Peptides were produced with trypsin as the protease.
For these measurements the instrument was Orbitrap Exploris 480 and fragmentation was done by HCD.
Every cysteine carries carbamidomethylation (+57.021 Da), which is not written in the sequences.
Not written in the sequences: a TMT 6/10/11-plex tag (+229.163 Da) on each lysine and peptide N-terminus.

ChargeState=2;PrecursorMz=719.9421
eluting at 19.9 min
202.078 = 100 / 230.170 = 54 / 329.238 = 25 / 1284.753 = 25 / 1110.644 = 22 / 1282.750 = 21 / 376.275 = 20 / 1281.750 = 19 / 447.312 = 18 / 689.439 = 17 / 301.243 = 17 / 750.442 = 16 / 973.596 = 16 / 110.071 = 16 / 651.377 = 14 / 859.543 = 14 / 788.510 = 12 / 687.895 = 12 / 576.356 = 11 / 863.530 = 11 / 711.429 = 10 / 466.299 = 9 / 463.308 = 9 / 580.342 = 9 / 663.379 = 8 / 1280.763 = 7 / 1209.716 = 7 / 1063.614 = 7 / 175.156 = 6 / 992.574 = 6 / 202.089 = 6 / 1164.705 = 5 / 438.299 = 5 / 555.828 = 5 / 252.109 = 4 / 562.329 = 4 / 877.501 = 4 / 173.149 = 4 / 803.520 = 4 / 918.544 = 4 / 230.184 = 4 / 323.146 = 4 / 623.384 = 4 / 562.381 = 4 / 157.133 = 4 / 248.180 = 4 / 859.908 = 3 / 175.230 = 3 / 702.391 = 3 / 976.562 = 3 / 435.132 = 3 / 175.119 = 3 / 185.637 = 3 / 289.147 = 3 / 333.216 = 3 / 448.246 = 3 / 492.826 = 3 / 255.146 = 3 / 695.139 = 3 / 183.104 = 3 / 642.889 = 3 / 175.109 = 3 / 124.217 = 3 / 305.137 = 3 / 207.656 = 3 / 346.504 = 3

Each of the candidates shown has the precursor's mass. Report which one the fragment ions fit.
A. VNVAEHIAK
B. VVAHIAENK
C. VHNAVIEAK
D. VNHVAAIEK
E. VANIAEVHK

(C)

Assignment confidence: very high
Peak assignments:
* 376.28 = y1
* 447.31 = y2
* 576.36 = y3
* 689.44 = y4
* 788.51 = y5
* 859.54 = y6
* 973.60 = y7
* 1110.64 = y8
* 555.83 = y8(2+)
* 329.24 = b1
* 466.30 = b2
* 580.34 = b3
* 651.38 = b4
* 750.44 = b5
* 863.53 = b6
* 992.57 = b7
* 1063.61 = b8
* 562.33 = b3-H2O
* 301.24 = a1
* 438.30 = a2
* 623.38 = a4
* 711.43 = prec-NH3(2+)
* 252.11 = int. HN
* 323.15 = int. HNA
* 110.07 = H immonium
* 230.17 = intact tag